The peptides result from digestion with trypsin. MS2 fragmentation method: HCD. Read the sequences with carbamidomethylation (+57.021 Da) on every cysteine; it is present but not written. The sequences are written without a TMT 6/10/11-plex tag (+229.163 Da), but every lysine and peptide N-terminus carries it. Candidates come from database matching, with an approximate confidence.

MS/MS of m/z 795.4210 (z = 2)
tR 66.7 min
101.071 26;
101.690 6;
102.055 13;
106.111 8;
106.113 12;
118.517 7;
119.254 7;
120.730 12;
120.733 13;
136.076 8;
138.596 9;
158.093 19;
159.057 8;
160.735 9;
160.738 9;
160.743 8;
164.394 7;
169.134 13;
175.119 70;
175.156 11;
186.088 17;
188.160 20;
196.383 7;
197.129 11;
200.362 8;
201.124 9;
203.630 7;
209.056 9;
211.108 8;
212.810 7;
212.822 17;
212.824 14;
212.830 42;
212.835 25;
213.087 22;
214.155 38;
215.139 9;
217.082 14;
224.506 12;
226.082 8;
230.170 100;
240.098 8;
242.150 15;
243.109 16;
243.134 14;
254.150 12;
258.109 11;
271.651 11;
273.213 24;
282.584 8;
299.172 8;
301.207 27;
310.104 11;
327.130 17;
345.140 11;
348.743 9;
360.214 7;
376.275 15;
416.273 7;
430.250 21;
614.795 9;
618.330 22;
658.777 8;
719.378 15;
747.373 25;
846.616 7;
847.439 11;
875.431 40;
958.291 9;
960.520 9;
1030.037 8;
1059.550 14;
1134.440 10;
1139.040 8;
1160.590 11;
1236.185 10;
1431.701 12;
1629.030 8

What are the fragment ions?
- y1 +R, 175.119
- y10, 1160.590
- b1 +A, 301.207
- b2 +E, 430.250
- b4 +TS, 618.330
- b5 +E, 747.373
- b6 +Q, 875.431
- b8 +LA, 1059.550
- y1-NH3, 158.093
- a1, 273.213
- a5, 719.378
- a6, 847.439
- int LAN, 299.172
- int SEQ-H2O, 327.130
- int SEQ, 345.140
- Q immonium, 101.071
- E immonium, 102.055
- cleaved tag, 230.170

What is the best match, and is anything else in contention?
AETSEQLANLER
ID confidence: 99%

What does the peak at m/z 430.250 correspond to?
The peak at m/z 430.250 comes from b2, that is, the first 2 residues (AE), charge 1+.

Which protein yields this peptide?
Chromatin modification-related protein MEAF6 (Eaf6, Q9VRN3), residues 46 to 57.

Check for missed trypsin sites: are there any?
Zero.